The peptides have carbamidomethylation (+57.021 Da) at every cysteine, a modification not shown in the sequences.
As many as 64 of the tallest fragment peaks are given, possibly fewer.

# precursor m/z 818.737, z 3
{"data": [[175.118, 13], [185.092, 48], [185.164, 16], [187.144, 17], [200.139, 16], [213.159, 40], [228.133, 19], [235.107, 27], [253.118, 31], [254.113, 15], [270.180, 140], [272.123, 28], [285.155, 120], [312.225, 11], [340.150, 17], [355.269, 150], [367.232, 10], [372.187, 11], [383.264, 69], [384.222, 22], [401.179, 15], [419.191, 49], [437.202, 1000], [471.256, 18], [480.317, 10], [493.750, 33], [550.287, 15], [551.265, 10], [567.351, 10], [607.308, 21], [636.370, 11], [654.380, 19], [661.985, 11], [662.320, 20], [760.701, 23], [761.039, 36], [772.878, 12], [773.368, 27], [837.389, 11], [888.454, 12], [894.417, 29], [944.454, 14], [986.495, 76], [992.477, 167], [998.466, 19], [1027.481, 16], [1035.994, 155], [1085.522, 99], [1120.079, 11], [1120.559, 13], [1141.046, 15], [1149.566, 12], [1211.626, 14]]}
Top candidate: GVQVSPVNECAVIN[Deamidated]GRPWWER
Estimated confidence: high, 98%
Chemical formula: C108H164N32O32S; Monoisotopic mass: 2453.1910 Da; Intensity explained: 30%; From protein: Alpha-amylase (NEZAVI_LOCUS2997, A0A9P0EBX9); Species: Nezara viridula; Neutral mass: 2453.189 Da
Fragment ions: y1 175.118; b3 285.155; b4 384.222; b5 471.256; y7²⁺ 493.750; y8²⁺ 551.265; y12²⁺ 772.878; y5 773.368; y13²⁺ 837.389; y14²⁺ 894.417; y7 986.495; y16²⁺ 992.477; y17-NH3²⁺ 1027.481; y17²⁺ 1035.994; y18²⁺ 1085.522; y19-NH3²⁺ 1141.046; y19²⁺ 1149.566

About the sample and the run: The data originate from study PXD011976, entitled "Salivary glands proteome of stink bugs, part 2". Source organism: Nezara viridula. Sample conditions: material: salivary glands; sex and stage: mature female; extract: soluble protein extract, trypsin digest. Peptides were produced with trypsin as the protease. Mass spectrometer used: Q Exactive Plus.